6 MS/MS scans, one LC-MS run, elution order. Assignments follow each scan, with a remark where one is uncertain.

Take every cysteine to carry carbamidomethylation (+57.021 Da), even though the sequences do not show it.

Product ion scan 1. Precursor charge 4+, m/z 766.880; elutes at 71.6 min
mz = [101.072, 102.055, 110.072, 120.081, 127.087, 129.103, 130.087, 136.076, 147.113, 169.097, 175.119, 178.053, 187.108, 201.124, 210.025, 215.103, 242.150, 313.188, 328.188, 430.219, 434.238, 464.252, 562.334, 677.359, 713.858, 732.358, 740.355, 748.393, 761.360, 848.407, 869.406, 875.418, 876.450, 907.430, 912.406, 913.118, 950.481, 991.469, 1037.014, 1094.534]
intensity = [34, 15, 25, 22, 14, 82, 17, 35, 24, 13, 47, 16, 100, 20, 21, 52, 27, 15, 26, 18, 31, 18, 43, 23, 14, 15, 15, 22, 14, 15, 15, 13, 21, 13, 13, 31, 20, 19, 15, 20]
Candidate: DVLLQVDDERRNAEQYKDQADKASTR as its M+1 isotope
Conf.: possible
Lower-ranked matches: DVLLQVDDERRN[Deamidated]AEQYKDQADKASTR (unlikely); DVLLQVDDERRNAEQ[Deamidated]YKDQADKASTR (unlikely); DVLLQ[Deamidated]VDDERRNAEQYKDQADKASTR (unlikely)
Organism: Homo sapiens
Fragment assignments (top candidate): {"187.108": "a_2", "215.103": "b_2", "175.119": "y_1", "562.334": "y_5", "136.076": "Imm-Y", "101.072": "Imm-Q", "434.238": "y_4", "242.150": "LQ internal", "328.188": "b_3", "677.359": "y_6", "748.393": "y_7", "876.450": "y_8", "950.481": "y_24^3", "1094.534": "b_18^2", "991.469": "y_9", "430.219": "y_8-NH3^2", "102.055": "Imm-E", "1037.014": "b_17^2", "761.360": "y_13-H2O^2"}

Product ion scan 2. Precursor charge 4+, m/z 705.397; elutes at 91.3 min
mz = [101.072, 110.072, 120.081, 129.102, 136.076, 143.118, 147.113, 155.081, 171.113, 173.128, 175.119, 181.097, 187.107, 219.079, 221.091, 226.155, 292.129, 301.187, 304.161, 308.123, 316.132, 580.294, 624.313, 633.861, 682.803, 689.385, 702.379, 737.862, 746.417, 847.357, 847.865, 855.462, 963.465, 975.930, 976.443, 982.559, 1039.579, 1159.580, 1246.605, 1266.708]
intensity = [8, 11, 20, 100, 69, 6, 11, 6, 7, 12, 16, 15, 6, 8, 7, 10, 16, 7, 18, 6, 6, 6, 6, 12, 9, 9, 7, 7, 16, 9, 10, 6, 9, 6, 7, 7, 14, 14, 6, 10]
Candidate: IKGDVDVSAPKLEGELKGPELDVKGPK
Conf.: possible
Fragment assignments: {"129.102": "y_1-H2O", "1039.579": "y_10", "147.113": "y_1", "226.155": "y_2-H2O", "982.559": "y_9", "301.187": "y_3"}

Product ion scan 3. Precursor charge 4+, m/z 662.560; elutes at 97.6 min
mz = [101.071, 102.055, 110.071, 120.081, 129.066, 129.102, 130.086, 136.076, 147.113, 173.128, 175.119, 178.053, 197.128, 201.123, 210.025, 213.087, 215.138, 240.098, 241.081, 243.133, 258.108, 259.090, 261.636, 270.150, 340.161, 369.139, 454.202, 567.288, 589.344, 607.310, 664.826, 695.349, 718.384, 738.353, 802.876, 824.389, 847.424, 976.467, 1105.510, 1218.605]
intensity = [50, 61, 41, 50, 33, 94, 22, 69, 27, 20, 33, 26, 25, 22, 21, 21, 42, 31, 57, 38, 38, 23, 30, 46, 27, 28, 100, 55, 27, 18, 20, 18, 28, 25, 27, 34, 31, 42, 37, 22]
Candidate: [Acetyl]-M[Oxidation]QQNIQELEEQLEEEESARQK
Conf.: probable
Organism: Homo sapiens
Fragment assignments: {"129.102": "y_1-H2O", "102.055": "Imm-E", "101.071": "Imm-Q", "976.467": "y_8", "1105.510": "y_9", "847.424": "y_7", "718.384": "y_6", "589.344": "y_5", "802.876": "y_13^2", "147.113": "y_1", "738.353": "y_12^2", "1218.605": "y_10", "130.086": "y_1-NH3", "664.826": "y_11-H2O^2"}

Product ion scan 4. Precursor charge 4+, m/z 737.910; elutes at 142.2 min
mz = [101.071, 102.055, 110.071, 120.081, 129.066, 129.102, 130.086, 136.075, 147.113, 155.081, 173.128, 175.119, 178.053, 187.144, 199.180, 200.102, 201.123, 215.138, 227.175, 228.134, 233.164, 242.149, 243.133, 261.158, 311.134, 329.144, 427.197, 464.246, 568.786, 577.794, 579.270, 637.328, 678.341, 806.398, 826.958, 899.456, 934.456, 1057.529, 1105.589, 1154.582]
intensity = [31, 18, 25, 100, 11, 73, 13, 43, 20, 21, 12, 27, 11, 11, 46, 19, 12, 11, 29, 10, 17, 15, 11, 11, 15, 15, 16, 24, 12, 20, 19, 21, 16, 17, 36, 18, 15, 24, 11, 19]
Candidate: LLEAQIATGGIIDPKESHRLPVDIAYK as its M+1 isotope
Conf.: possible
Lower-ranked matches: LLEAQ[Deamidated]IATGGIIDPKESHRLPVDIAYK (unlikely)
The 1 Da shift has two readings: isotope or deamidation.
Fragment assignments (top candidate): {"129.102": "y_1-H2O", "199.180": "a_2", "136.075": "Imm-Y", "826.958": "y_14^2", "101.071": "Imm-Q", "227.175": "b_2", "110.071": "Imm-H", "147.113": "y_1", "102.055": "Imm-E", "311.134": "EAQ-H2O internal", "329.144": "EAQ internal", "130.086": "y_1-NH3", "228.134": "GGI internal"}

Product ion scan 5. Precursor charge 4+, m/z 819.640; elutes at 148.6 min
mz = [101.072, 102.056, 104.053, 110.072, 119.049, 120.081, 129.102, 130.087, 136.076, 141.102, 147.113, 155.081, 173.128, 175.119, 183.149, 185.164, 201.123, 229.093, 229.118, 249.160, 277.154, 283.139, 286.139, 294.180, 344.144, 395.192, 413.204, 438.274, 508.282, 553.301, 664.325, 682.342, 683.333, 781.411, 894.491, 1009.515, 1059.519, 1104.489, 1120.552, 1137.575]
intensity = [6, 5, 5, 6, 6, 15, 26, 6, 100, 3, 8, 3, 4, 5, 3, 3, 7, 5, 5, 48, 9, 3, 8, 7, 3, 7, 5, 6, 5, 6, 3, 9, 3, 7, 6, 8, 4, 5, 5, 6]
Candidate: YLDGLTAERTSQN[Deamidated]SELNNMQDLVEDYKK
Conf.: unlikely
Lower-ranked matches: YLDGLTAERTSQNSELN[Deamidated]NMQDLVEDYKK (unlikely); YLDGLTAERTSQNSELNN[Deamidated]MQDLVEDYKK (unlikely); YLDGLTAERTSQ[Deamidated]NSELNNMQDLVEDYKK (unlikely)
Same sequence; the site is what is uncertain.
Organism: Homo sapiens
Fragment assignments (top candidate): {"136.076": "Imm-Y", "249.160": "a_2", "129.102": "y_1-H2O", "682.342": "y_5", "277.154": "b_2", "1009.515": "y_8", "147.113": "y_1", "286.139": "LDG internal", "781.411": "y_6", "201.123": "LD-CO internal", "894.491": "y_7", "553.301": "y_4", "438.274": "y_3", "130.087": "y_1-NH3", "101.072": "Imm-Q", "1137.575": "y_9", "102.056": "Imm-E", "104.053": "Imm-M", "229.118": "LD internal", "229.093": "NN internal", "1120.552": "b_10", "683.333": "y_11-NH3^2", "344.144": "VED internal", "664.325": "y_5-H2O"}

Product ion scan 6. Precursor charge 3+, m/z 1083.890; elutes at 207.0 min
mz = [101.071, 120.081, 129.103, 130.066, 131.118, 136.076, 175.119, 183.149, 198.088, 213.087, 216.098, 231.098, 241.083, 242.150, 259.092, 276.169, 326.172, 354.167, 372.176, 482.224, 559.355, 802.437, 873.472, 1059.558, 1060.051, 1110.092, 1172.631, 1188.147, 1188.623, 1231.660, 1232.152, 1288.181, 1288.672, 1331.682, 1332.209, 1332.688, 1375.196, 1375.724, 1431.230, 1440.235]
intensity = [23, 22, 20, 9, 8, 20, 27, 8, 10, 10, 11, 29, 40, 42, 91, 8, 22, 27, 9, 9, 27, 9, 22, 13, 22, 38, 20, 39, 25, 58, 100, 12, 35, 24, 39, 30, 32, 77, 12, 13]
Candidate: EEIQSSISGVTAAYNREQLWLANEGLITR as its M+1 isotope
Conf.: probable
Organism: Homo sapiens
Fragment assignments: {"1232.152": "y_22^2 13C", "259.092": "b_2", "1231.660": "y_22^2", "242.150": "IQ internal", "241.083": "b_2-H2O", "1188.147": "y_21^2", "1110.092": "y_19^2", "1288.672": "y_23^2 13C", "1375.196": "y_25^2", "231.098": "a_2", "559.355": "y_5", "354.167": "b_3-H2O", "175.119": "y_1", "1331.682": "y_24^2", "101.071": "Imm-Q", "1060.051": "y_18^2 13C", "873.472": "y_8", "136.076": "Imm-Y", "1172.631": "y_10", "1059.558": "y_18^2", "1288.181": "y_23^2", "216.098": "QS internal", "198.088": "QS-H2O internal", "372.176": "b_3", "802.437": "y_7", "482.224": "b_4-H2O", "276.169": "y_2"}

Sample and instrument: The analysed material came from Homo sapiens. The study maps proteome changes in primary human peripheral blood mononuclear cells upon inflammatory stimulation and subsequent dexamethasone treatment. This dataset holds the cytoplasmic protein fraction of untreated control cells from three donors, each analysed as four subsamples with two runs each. Recorded for this sample: material: peripheral blood mononuclear cells; treatment: untreated control; extract: cytoplasmic proteins; method: LC-MS/MS, Q Exactive. Protease used: trypsin. Frag. method: HCD.